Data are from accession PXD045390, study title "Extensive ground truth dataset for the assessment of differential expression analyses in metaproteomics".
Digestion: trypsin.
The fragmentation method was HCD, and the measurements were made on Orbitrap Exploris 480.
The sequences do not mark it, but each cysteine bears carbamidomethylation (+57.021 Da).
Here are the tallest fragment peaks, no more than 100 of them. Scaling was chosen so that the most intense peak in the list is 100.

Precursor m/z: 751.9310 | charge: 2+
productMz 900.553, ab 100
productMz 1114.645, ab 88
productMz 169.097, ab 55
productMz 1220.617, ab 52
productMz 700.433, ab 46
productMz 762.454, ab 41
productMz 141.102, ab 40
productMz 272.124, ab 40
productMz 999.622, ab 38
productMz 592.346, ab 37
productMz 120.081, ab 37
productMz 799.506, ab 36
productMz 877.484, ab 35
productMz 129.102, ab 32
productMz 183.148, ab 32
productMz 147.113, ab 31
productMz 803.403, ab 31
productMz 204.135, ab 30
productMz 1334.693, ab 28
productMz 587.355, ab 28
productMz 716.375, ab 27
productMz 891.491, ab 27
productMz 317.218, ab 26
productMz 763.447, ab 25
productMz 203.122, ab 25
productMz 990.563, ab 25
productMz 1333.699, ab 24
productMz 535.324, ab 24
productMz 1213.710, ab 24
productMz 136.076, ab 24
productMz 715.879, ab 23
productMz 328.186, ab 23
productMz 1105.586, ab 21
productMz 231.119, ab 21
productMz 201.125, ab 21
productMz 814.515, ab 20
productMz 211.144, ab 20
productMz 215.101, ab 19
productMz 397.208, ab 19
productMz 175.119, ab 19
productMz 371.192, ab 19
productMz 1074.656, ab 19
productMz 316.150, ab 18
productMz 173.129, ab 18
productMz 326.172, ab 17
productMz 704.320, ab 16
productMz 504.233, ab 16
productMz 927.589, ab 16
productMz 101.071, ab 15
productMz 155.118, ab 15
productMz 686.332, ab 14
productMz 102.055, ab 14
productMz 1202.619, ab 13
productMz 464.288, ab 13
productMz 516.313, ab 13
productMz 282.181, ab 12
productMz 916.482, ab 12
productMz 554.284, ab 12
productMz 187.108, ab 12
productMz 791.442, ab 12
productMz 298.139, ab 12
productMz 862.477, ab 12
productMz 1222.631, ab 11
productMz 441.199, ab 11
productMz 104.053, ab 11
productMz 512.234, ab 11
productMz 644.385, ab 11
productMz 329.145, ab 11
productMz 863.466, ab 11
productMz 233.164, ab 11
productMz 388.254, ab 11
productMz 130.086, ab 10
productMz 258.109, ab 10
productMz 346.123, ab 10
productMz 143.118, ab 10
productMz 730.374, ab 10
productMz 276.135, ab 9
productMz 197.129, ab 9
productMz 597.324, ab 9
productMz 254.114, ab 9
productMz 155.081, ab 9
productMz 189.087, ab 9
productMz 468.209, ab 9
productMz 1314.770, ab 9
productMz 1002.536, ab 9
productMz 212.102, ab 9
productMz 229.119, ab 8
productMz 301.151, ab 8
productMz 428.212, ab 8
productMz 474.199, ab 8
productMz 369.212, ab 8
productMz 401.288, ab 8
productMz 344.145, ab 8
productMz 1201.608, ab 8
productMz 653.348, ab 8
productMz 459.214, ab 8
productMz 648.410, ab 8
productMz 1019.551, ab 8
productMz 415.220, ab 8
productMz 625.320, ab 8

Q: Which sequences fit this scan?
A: TSTVDVTVLADLLR
How sure: 90%
Other contenders: none found

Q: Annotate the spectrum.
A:
175.119 y1
189.087 b2
272.124 b3-H2O
298.139 int TVD-H2O
316.150 int TVD
371.192 b4-H2O
401.288 y3
415.220 int TVDV
504.233 b5
516.313 y4
587.355 y5
686.332 b7-H2O
700.433 y6
799.506 y7
803.403 b8
900.553 y8
916.482 b9
999.622 y9
1114.645 y10
1213.710 y11
1314.770 y12
Likely co-fragmented peptide: APLDDINDIFAGLK, 2+, precursor 751.40. Ions: y1 147.113, b2 169.097, b3 282.181, y3 317.218, y4 388.254, b4 397.208, b5 512.234, y5 535.324, b6 625.320, y6 648.410, y8 877.484, y9 990.563, y10 1105.586, y11 1220.617, y12 1333.699